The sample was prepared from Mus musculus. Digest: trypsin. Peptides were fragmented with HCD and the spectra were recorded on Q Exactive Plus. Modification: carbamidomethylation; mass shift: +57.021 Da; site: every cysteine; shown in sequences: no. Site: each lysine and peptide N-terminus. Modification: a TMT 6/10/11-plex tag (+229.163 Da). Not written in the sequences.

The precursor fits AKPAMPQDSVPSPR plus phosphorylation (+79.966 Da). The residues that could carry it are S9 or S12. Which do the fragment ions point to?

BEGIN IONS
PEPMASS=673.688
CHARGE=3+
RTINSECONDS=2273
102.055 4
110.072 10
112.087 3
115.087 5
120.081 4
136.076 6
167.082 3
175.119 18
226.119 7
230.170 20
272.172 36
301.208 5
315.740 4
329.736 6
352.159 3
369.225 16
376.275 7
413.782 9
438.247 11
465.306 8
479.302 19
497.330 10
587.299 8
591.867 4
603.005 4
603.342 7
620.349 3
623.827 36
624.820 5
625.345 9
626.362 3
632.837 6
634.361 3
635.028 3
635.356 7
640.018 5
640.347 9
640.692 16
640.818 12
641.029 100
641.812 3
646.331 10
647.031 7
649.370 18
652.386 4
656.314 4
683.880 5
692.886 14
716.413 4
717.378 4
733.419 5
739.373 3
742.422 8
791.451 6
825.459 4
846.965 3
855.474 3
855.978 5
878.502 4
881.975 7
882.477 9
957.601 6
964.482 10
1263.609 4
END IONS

The modification is on S12: AKPAMPQDSVPS[+79.9663]PR. Fits S12, not S9: b9++ at 692.886 and b10++ at 742.422.

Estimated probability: 98%
Identified fragments: y1 at 175.12, y2 at 272.17, b1 at 301.21, b2++ at 329.74, b4++ at 413.78, b5 at 957.60, b5++ at 479.30, b8++ at 649.37, b9++ at 692.89, b10++ at 742.42, y4-H3PO4 at 438.25, y7-H3PO4 at 739.37, y9-H3PO4 at 964.48, y12-H3PO4 at 1263.61, b9-H2O++ at 683.88, b10-H2O++ at 733.42, b12-H3PO4++ at 825.46, p-H3PO4+++ at 641.03, int. PQ at 226.12, imm. R-NH3 at 112.09, intact tag at 230.17